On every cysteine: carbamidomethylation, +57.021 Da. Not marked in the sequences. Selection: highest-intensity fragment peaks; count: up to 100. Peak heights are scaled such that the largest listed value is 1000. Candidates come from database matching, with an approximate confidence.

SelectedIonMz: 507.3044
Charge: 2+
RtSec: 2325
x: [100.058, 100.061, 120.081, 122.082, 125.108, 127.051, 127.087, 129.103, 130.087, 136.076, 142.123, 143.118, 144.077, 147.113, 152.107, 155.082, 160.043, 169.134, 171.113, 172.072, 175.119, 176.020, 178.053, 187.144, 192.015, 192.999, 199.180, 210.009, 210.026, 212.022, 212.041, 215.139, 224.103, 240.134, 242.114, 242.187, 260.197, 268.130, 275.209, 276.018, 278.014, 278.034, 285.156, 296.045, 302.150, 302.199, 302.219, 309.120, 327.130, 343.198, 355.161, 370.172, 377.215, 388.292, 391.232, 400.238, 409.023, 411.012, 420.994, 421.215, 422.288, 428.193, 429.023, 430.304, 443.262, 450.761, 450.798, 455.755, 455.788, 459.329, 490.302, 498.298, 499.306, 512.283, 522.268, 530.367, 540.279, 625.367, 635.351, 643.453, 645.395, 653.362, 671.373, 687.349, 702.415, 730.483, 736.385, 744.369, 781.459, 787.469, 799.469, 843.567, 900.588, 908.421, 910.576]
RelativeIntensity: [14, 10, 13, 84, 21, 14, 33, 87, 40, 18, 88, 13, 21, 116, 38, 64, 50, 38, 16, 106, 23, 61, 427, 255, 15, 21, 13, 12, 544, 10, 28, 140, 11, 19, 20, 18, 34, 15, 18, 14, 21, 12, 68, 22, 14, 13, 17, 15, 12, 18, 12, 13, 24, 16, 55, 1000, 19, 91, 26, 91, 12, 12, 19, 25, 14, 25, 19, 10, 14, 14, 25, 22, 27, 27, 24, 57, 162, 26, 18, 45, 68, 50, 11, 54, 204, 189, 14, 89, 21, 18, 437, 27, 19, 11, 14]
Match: LTPGSQGLLK
Certainty: 0.99
Monoisotopic mass: 1012.5917 Da
Precursor mass error: +2.5 ppm
Bond coverage: 7 of 9
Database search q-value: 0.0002
Stretches of unproven order: S5-Q6, G7-L8
Identified fragments: 400.238 y8++ | 799.469 y8 | 187.144 a2 | 702.415 y7 | 540.279 int. PGSQGL | 215.139 b2 | 147.113 y1 | 129.103 y1-H2O | 645.395 y6 | 155.082 int. PG | 391.232 y8-H2O++ | 130.087 y1-NH3 | 260.197 y2 | 127.087 int. PG-CO | 430.304 y4 | 450.761 y9++ | 498.298 precursor-H2O++ | 781.459 y8-H2O | 242.114 int. PGS | 343.198 y7-NH3++ | 242.187 y2-H2O | 171.113 int. GL | 370.172 int. PGSQ | 143.118 int. GL-CO | 224.103 int. PGS-H2O
Apparently also in the isolation window: NGLSLAALKK, charge 2, m/z 507.82; its peaks: 172.072 b2 | 275.209 y2 | 285.156 b3 | 388.292 y3 | 459.329 y4 | 530.367 y5 | 643.453 y6 | 730.483 y7 | 843.567 y8 | 900.588 y9

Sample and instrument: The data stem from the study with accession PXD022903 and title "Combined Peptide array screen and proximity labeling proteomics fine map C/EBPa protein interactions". Sample: Homo sapiens. The digest was prepared with trypsin. How were the ions fragmented? By HCD.